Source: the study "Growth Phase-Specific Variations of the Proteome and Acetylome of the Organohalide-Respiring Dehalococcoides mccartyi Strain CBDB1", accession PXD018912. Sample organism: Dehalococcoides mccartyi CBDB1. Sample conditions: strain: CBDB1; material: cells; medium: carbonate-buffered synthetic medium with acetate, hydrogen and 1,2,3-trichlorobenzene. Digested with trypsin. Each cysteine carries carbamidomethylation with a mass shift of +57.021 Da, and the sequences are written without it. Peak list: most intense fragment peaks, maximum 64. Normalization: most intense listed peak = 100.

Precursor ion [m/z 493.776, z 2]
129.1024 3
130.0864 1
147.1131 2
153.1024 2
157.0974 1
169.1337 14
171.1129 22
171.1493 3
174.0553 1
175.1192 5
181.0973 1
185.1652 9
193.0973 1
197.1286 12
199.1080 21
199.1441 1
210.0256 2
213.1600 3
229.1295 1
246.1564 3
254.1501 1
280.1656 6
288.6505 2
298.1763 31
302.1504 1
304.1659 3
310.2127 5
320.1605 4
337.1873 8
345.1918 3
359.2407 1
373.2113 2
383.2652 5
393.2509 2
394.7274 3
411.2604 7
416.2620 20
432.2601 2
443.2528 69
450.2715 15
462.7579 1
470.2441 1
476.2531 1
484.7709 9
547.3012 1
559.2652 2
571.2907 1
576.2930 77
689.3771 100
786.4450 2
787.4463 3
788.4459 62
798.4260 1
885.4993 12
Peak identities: 175.1192 y1 | 246.1564 y2 | 359.2407 y3 | 416.2620 y4 | 576.2930 y5 | 288.6505 y5^2 | 689.3771 y6 | 345.1918 y6^2 | 788.4459 y7 | 394.7274 y7^2 | 885.4993 y8 | 443.2528 y8^2 | 199.1080 b2 | 298.1763 b3 | 411.2604 b4 | 571.2907 b5 | 229.1295 y2-NH3 | 559.2652 y5-NH3 | 181.0973 b2-H2O | 280.1656 b3-H2O | 393.2509 b4-H2O | 171.1129 a2 | 383.2652 a4 | 484.7709 p-H2O^2 | 169.1337 int. PV-CO | 185.1652 int. VI-CO | 197.1286 int. PV | 213.1600 int. VI | 310.2127 int. PVI | 470.2441 int. PVIC
Rank 1: TPVICGLAR - 0.99
Share of listed intensity explained: 89%; Backbone bonds with an ion: 8 of 8; Protein match: 2-isopropylmalate synthase (leuA, A0A916KMD5); Position in protein: 66-74; Taxon: Dehalococcoides mccartyi; Measured neutral mass: 985.537 Da